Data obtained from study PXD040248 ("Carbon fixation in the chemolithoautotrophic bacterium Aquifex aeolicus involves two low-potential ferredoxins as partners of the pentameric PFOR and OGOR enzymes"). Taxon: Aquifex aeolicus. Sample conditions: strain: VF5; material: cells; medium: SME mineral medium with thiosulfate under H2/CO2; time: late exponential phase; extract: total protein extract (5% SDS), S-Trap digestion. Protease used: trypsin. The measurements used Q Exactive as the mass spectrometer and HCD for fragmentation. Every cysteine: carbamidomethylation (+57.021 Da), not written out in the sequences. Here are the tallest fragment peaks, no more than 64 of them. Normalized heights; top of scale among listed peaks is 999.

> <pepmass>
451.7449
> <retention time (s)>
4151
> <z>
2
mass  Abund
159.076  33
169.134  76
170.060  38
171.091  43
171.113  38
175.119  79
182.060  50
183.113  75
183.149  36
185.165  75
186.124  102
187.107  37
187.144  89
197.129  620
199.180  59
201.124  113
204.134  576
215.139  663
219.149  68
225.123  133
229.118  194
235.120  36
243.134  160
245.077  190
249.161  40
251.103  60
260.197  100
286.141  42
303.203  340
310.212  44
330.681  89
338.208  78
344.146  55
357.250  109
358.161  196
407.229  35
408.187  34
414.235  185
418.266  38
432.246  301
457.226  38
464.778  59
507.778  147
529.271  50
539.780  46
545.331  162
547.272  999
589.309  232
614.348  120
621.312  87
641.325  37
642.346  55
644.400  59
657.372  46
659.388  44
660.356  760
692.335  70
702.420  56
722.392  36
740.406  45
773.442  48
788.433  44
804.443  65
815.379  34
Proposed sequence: ELLDEVGK
Match probability: 0.99
PTMs: none
Elemental formula: C39H67N9O15
Explained intensity: 62%
Bond coverage: 6 of 7
Protein: Arginine--tRNA ligase (argS, O67068)
Taxon: Aquifex aeolicus
Observed mass: 901.475 Da
Residues whose order the peaks leave open: G7-K8
Peak assignments: 204.134 y2, 303.203 y3, 432.246 y4, 547.272 y5, 660.356 y6, 330.681 y6^2+, 773.442 y7, 243.134 b2, 186.124 y2-H2O, 187.107 y2-NH3, 414.235 y4-H2O, 642.346 y6-H2O, 225.123 b2-H2O, 338.208 b3-H2O, 215.139 a2, 201.124 int(LD-CO), 229.118 int(LD), 245.077 int(DE), 286.141 int(EVG), 344.146 int(DEV), 358.161 int(LDE), 457.226 int(LDEV)